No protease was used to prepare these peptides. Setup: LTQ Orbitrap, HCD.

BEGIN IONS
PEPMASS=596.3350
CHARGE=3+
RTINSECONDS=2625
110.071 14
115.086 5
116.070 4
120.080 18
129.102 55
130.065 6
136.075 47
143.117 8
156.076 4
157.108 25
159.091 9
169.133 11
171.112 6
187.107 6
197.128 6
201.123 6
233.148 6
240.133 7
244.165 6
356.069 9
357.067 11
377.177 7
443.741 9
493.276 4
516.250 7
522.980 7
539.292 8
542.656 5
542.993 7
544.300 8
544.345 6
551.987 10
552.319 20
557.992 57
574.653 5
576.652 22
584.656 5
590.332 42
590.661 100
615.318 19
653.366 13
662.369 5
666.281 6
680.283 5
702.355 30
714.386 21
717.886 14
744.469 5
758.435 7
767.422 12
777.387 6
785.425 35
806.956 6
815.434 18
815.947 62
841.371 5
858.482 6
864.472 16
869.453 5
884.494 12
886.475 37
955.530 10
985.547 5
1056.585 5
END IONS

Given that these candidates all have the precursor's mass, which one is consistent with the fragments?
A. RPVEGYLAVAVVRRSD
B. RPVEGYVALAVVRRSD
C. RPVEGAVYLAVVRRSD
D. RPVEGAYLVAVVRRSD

A (RPVEGYLAVAVVRRSD). The b and y ion matches total 13 for A, 10 for B, 9 for C and 11 for D.

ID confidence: secure
Assignments:
  590.661 p-NH3+++
  815.947 y15++
  136.075 immonium Y
  590.332 p-H2O+++
  886.475 b8+
  785.425 y7-NH3+
  702.355 b6+
  714.386 y6-NH3+
  615.318 y5-NH3+
  815.434 b7+
  717.886 y13++
  653.366 y12++
  884.494 y8-NH3+
  767.422 y14++
  169.133 internal PV-CO
  955.530 y9-NH3+
  443.741 b8++
  544.300 y15+++
  539.292 b5+
  143.117 internal AV-CO
  377.177 y3+
  516.250 y4-NH3+
  171.112 internal AV
  197.128 internal PV
  858.482 a8+
  869.453 b8-NH3+
  1056.585 b10+
  985.547 b9+
  493.276 b9++